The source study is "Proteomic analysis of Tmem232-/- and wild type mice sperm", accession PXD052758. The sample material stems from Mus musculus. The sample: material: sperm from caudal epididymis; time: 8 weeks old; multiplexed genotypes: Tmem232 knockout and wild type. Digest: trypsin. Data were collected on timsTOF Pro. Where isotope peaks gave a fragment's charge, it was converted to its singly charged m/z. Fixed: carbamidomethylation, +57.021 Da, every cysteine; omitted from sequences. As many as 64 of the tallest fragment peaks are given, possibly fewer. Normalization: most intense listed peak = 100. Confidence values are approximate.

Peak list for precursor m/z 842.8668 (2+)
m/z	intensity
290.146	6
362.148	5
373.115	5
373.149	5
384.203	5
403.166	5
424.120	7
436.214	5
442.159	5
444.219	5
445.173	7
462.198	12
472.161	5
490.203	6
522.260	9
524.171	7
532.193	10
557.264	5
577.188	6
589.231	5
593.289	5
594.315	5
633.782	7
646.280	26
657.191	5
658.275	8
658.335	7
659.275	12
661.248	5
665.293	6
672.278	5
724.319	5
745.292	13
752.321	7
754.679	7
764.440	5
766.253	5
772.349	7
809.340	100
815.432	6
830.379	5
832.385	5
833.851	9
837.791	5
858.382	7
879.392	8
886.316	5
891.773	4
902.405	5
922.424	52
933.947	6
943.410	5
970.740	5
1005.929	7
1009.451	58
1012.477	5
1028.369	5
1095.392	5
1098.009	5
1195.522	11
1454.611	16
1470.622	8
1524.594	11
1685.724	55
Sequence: MVDGSWSIGDDNFNK
Match probability: 0.99
PTMs: none; Chemical formula: C72H105N19O26S; Monoisotopic mass: 1683.7199 Da; Mass error: -0.5 ppm; Cleavages seen: 8 of 14; Protein: Collagen alpha-1(XIV) chain (Col14a1, Q80X19); Location: 1037-1051; Precursor neutral mass: 1683.719 Da; Peptide ends: one end was not made by the enzyme
Labelled peaks: 403.166 -> b4+; 444.219 -> int WSIG; 462.198 -> a5+; 490.203 -> b5+; 522.260 -> y4+; 658.275 -> b6-H2O+; 745.292 -> b7-H2O+; 752.321 -> y6+; 809.340 -> y7+; 833.851 -> p-H2O++; 858.382 -> b8-H2O+; 922.424 -> y8+; 1009.451 -> y9+; 1195.522 -> y10+; 1454.611 -> y13+